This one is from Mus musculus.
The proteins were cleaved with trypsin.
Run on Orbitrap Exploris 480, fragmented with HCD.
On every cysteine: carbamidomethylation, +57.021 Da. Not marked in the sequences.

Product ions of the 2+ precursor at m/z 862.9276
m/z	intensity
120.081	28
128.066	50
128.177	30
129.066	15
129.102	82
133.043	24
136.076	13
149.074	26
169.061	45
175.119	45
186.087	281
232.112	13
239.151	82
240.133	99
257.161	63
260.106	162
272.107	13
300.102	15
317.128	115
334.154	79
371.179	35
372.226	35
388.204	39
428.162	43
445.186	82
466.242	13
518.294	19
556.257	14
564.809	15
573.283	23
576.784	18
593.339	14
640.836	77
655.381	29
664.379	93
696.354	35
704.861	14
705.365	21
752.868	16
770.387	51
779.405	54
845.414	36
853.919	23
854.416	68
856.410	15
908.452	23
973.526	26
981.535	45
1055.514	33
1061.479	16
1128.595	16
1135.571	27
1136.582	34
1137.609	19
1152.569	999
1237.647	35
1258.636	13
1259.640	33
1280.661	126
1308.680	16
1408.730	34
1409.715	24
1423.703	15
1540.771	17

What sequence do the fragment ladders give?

The precursor has m/z 862.9276 and charge 2+, which gives a neutral mass of 1723.841 Da.

Here is the y series, read from the C-terminus and starting from water plus a proton (19.018):
y1 175.119: +156.101 = R
y ion 593.339: +418.220 = an open gap
y ion 664.379: +71.040 = A
y ion 779.405: +115.026 = D
y ion 908.452: +129.047 = E
y ion 1055.514: +147.062 = F
y ion 1152.569: +97.055 = P
y ion 1280.661: +128.092 = K
y ion 1408.730: +128.069 = Q
The whole peptide (MH+) lies 316.12 above the last y ion, matching tentatively C(+57.02) + R, order unknown

b ladder, read from the N-terminal end, beginning with a proton (1.007):
b2 186.087: +185.080 = tentatively A + N, or G + Q, order unknown
b3 317.128: +131.041 = M
b4 445.186: +128.058 = Q
b5 573.283: +128.097 = K
b ion 1061.479: +488.196 = an open gap

Partial sequence: <gap 185.080>MQKPFEDA<gap 418.220>R.

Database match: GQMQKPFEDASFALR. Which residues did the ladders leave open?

GQ accounts for the 185.080 gap (calc. 185.080).
SFAL accounts for the 418.220 gap (calc. 418.222).
Whole peptide: calculated 1723.835 Da, measured 1723.841.

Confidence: confident
Interpreted peaks:
- 175.119: y1
- 593.339: y5
- 664.379: y6
- 779.405: y7
- 908.452: y8
- 1055.514: y9
- 1152.569: y10
- 576.784: y10^2
- 1280.661: y11
- 640.836: y11^2
- 1408.730: y12
- 704.861: y12^2
- 770.387: y13^2
- 186.087: b2
- 317.128: b3
- 445.186: b4
- 573.283: b5
- 1061.479: b9
- 696.354: y12-17^2
- 169.061: b2-17
- 300.102: b3-17
- 428.162: b4-17
- 556.257: b5-17
- 853.919: prec-18^2
- 854.416: prec-17^2
- 232.112: int. QM-28
- 257.161: int. QK
- 260.106: int. QM
- 388.204: int. MQK
- 120.081: F immonium
- 705.365: y12^2+i